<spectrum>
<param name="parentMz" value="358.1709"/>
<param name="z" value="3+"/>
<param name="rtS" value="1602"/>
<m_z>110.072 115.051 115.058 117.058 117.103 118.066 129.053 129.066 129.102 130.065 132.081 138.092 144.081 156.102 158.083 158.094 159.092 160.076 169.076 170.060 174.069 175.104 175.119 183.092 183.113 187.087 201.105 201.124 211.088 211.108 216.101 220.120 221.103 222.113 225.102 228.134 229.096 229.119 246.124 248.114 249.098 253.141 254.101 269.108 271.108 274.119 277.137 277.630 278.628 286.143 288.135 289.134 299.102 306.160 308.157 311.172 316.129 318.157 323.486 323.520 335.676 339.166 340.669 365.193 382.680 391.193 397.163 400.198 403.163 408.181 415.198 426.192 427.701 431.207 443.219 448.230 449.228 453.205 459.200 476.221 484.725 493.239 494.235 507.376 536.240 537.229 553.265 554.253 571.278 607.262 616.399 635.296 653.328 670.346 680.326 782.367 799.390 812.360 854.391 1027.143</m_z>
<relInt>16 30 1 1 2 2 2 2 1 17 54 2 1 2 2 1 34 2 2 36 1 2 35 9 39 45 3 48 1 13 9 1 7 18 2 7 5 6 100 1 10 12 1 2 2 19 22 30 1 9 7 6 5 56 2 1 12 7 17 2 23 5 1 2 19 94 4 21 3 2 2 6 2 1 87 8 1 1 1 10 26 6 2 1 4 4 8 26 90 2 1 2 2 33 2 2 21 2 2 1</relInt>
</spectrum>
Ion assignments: 110.07: immonium H, 158.09: y(1)-NH3, 159.09: immonium W, 175.12: y(1), 201.12: int EV-CO, 211.11: int EV-H2O, 222.11: y(3)++, 228.13: int VQ, 229.12: int EV, 246.12: a(2), 269.11: int HM, 274.12: b(2), 277.63: y(4)-NH3++, 286.14: y(4)++, 288.14: int WE-CO, 289.13: y(2)-NH3, 306.16: y(2), 316.13: int WE, 335.68: y(5)++, 365.19: int VQH, 391.19: y(6)-H2O++, 397.16: int QHM, 400.20: y(6)++, 403.16: b(3), 415.20: int WEV, 426.19: y(3)-NH3, 443.22: y(3), 484.73: y(7)-NH3++, 493.24: y(7)++, 494.24: int EVQH, 553.27: y(4)-H2O, 554.25: y(4)-NH3, 571.28: y(4), 670.35: y(5), 782.37: y(6)-NH3, 799.39: y(6)
Plausible peptides: {"SWEVQHMR": "99%"}
Modified residues: none | Precursor error: -1.0 ppm | Matched intensity: 67% | Protein match: Protein transport protein Sec31B (SEC31B, Q9NQW1) | Taxon: Homo sapiens | Order not shown by the fragments: none

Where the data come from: Sample species: Homo sapiens. The peptides result from digestion with trypsin. Frag. method: HCD.